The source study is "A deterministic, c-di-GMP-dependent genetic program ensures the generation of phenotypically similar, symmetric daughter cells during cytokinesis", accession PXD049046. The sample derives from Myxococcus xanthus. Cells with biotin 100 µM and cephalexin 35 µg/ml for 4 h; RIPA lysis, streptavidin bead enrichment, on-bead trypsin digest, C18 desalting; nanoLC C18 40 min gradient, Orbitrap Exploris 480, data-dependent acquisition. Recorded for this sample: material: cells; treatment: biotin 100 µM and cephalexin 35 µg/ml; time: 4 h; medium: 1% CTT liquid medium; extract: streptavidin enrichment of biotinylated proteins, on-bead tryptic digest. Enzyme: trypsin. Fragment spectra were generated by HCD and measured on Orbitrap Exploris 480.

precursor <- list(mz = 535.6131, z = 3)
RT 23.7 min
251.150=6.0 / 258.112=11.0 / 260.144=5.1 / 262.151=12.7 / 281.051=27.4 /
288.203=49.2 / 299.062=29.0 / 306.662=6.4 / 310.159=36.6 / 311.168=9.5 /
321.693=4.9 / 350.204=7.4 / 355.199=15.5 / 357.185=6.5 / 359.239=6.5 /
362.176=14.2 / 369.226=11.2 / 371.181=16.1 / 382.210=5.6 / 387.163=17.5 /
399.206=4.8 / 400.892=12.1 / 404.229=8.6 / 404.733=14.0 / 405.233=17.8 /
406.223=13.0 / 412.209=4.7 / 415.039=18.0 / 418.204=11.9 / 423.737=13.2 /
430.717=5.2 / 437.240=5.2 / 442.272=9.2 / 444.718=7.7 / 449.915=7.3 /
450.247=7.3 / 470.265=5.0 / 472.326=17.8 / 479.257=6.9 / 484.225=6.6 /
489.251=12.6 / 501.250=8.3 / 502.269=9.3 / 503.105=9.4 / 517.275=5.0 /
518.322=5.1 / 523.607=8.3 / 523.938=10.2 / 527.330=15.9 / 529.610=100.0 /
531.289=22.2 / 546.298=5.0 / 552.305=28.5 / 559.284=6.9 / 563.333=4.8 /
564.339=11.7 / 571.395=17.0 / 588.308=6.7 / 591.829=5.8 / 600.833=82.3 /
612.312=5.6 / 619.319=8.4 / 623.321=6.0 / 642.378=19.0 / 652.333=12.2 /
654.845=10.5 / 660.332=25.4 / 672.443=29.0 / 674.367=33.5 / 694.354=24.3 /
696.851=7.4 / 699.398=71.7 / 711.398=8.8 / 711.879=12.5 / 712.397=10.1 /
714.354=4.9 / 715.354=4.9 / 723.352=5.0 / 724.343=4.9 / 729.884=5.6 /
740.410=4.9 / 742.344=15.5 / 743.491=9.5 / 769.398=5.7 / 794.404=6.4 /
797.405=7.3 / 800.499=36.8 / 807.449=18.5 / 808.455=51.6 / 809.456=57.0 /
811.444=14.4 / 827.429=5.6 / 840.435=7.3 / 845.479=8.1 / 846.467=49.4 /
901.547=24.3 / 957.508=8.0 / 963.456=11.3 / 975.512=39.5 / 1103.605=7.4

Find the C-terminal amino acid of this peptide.
Arginine (R)

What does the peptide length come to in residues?
A total of 11 residues.

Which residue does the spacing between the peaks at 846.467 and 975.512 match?
The peaks are 129.045 apart, matching glutamate (E) with residue mass 129.043.

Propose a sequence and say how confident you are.
QEFPKEFGK(bio)IR
P(correct): 90%

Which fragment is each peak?
258.112 = b2; 288.203 = y2; 306.662 = b5-H2O++; 321.693 = y3++; 350.204 = y4++; 355.199 = int. PKE; 371.181 = b6-H2O++; 387.163 = b3-H2O; 400.892 = y8+++; 423.737 = y5++; 444.718 = b7-H2O++; 449.915 = y9+++; 450.247 = y9+++ M+1; 479.257 = y6-H2O++; 484.225 = b4-H2O; 502.269 = int. EFPK; 529.610 = precursor-H2O+++; 552.305 = y7++; 559.284 = int. PKEFG; 591.829 = y8-H2O++; 600.833 = y8++; 612.312 = b5-H2O; 642.378 = y3; 674.367 = y9++; 699.398 = y4; 729.884 = y10-H2O++; 742.344 = b6-NH3; 846.467 = y5; 957.508 = y6-H2O; 963.456 = b8; 975.512 = y6; 1103.605 = y7